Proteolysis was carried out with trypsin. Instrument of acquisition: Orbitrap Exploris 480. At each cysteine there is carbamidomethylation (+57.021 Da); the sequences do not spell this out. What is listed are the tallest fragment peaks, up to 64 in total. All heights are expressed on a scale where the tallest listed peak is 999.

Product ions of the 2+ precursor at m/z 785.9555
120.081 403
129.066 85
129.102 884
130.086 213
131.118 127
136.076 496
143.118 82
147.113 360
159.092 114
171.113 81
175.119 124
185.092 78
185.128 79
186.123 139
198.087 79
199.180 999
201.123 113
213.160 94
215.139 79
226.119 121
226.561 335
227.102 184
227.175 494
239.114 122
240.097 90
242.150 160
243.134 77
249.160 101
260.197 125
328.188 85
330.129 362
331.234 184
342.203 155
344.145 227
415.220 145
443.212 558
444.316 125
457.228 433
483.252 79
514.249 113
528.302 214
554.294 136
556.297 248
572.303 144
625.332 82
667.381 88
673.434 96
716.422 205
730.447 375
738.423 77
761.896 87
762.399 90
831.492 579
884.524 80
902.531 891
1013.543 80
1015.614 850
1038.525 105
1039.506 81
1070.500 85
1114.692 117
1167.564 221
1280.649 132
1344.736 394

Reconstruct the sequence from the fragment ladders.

Since the precursor at m/z 785.9555 has charge 2+, its neutral mass is 1569.896 Da.

Reading from the C-terminal end, the y series starts at water plus a proton (19.018):
y1 147.113: +128.095 = K
y2 260.197: +113.084 = L/I
y3 331.234: +71.037 = A
y4 444.316: +113.082 = L/I
y(n) 730.447: +286.131 = an unassigned stretch
y(n) 831.492: +101.045 = T
y(n) 902.531: +71.039 = A
y(n) 1015.614: +113.083 = L/I
y(n) 1114.692: +99.078 = V
y(n) 1344.736: +230.044 = a mass that would fit D + D
Going from the last y ion to the whole peptide (MH+): 226.17 = a mass that would fit L/I + L/I

b-ion series, N-terminus onward, starting at 1.007 (a proton):
b2 227.175: +226.168 = a mass that would fit L/I + L/I
b3 342.203: +115.028 = D
b4 457.228: +115.025 = D
b5 556.297: +99.069 = V

What the steps support is <gap 226.168>DDVLAT<gap 286.131>LALK; they leave the rest open. I and L are not distinguished.

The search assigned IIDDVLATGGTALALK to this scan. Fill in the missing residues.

226.168 Da is II, whose residues add up to 226.168.
286.131 Da is GGTA, whose residues add up to 286.128.
Whole peptide: calculated 1569.898 Da, measured 1569.896.

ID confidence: 0.99
Peak assignments:
m/z 147.11: y1
m/z 260.20: y2
m/z 331.23: y3
m/z 444.32: y4
m/z 730.45: y8
m/z 831.49: y9
m/z 902.53: y10
m/z 1015.61: y11
m/z 1114.69: y12
m/z 1344.74: y14
m/z 227.18: b2
m/z 342.20: b3
m/z 457.23: b4
m/z 556.30: b5
m/z 129.10: y1-H2O
m/z 130.09: y1-NH3
m/z 884.52: y10-H2O
m/z 199.18: a2
m/z 528.30: a5
m/z 185.13: internal LA
m/z 213.16: internal VL
m/z 328.19: internal DVL
m/z 330.13: internal DDV
m/z 344.15: internal IDD
m/z 443.21: internal IDDV